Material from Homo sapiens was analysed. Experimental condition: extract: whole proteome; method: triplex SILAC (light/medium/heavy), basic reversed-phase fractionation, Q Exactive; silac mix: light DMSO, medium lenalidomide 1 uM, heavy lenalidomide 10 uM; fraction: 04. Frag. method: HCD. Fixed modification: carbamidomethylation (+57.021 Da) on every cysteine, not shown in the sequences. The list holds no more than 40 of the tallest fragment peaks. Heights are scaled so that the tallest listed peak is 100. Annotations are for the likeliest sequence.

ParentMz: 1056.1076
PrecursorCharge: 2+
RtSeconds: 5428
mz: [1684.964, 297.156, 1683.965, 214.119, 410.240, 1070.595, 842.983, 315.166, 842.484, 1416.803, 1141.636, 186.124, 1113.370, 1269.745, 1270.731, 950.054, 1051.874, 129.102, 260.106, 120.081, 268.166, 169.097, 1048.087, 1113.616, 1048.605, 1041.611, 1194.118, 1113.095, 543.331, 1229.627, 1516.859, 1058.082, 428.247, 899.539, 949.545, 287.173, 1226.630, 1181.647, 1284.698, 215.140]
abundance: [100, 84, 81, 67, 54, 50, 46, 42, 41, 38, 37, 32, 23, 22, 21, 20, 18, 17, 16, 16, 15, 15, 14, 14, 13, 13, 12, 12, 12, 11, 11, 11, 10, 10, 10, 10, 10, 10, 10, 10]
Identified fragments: 120.081 is imm F, 169.097 is int. PA, 186.124 is a2, 214.119 is b2, 215.140 is int. TL, 268.166 is int. PAV, 287.173 is a3, 297.156 is b3-H2O, 315.166 is b3, 410.240 is b4-H2O, 428.247 is b4, 543.331 is int. PAVFK, 842.484 is b8, 949.545 is y17^2, 950.054 is y17^2 M+1, 1041.611 is b10, 1070.595 is y9, 1141.636 is y10, 1269.745 is y11, 1416.803 is y12, 1683.965 is y15, 1684.964 is y15 M+1
Best match: NVTLPAVFKAPIRPDIVNF
Confidence: 90%
Also possible: none in contention
Mods: none; Formula: C100H159N25O25; Theoretical neutral mass: 2110.1939 Da; Mass error: +3.2 ppm; Backbone bonds with an ion: 7 of 18; Protein match: Large ribosomal subunit protein uL4 (RPL4, P36578); Residues the ladder does not order: N1-V2, P5-V7, P11-F19